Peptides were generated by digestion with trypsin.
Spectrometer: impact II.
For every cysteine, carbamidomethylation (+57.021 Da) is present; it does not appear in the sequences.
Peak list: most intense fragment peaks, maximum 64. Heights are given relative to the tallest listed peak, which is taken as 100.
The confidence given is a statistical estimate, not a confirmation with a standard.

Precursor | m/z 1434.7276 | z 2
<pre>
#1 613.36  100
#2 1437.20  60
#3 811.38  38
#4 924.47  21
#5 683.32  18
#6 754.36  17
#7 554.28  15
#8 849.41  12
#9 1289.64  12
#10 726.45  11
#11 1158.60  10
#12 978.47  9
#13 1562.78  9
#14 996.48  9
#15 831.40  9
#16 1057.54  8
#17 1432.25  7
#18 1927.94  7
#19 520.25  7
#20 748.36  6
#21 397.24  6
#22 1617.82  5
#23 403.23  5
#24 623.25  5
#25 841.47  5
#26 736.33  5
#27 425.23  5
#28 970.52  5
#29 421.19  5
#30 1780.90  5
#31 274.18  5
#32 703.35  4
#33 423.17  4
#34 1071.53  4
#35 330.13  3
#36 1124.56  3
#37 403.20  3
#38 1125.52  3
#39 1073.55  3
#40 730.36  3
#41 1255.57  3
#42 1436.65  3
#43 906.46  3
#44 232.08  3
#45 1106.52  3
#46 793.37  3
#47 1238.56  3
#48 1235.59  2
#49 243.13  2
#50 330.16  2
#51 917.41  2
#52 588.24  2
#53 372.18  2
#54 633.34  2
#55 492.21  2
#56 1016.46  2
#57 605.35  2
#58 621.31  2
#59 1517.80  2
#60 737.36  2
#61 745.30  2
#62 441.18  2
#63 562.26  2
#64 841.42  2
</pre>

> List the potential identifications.
QLSLEEAGLFYTNIMTSEDIPLEVR
How sure: 90%

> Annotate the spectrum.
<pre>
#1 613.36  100 [y5]
#2 1437.20  60 [unassigned]
#3 811.38  38 [b8-NH3]
#4 924.47  21 [b9-NH3]
#5 683.32  18 [b6-NH3]
#6 754.36  17 [b7-NH3]
#7 554.28  15 [b5-NH3]
#8 849.41  12 [unassigned]
#9 1289.64  12 [y11]
#10 726.45  11 [y6]
#11 1158.60  10 [y10]
#12 978.47  9 [unassigned]
#13 1562.78  9 [b14-NH3]
#14 996.48  9 [unassigned]
#15 831.40  9 [unassigned]
#16 1057.54  8 [y9]
#17 1432.25  7 [unassigned]
#18 1927.94  7 [y16]
#19 520.25  7 [unassigned]
#20 748.36  6 [unassigned]
#21 397.24  6 [unassigned]
#22 1617.82  5 [y14]
#23 403.23  5 [y3]
#24 623.25  5 [unassigned]
#25 841.47  5 [y7]
#26 736.33  5 [unassigned]
#27 425.23  5 [b4-NH3]
#28 970.52  5 [y8]
#29 421.19  5 [unassigned]
#30 1780.90  5 [unassigned]
#31 274.18  5 [y2]
#32 703.35  4 [unassigned]
#33 423.17  4 [unassigned]
#34 1071.53  4 [b10-NH3]
#35 330.13  3 [int. EEA]
#36 1124.56  3 [unassigned]
#37 403.20  3 [unassigned]
#38 1125.52  3 [unassigned]
#39 1073.55  3 [unassigned]
#40 730.36  3 [unassigned]
#41 1255.57  3 [unassigned]
#42 1436.65  3 [unassigned]
#43 906.46  3 [unassigned]
#44 232.08  3 [unassigned]
#45 1106.52  3 [unassigned]
#46 793.37  3 [unassigned]
#47 1238.56  3 [unassigned]
#48 1235.59  2 [unassigned]
#49 243.13  2 [int. LE]
#50 330.16  2 [unassigned]
#51 917.41  2 [unassigned]
#52 588.24  2 [unassigned]
#53 372.18  2 [int. LEE]
#54 633.34  2 [unassigned]
#55 492.21  2 [unassigned]
#56 1016.46  2 [unassigned]
#57 605.35  2 [unassigned]
#58 621.31  2 [unassigned]
#59 1517.80  2 [unassigned]
#60 737.36  2 [unassigned]
#61 745.30  2 [unassigned]
#62 441.18  2 [unassigned]
#63 562.26  2 [unassigned]
#64 841.42  2 [unassigned]
</pre>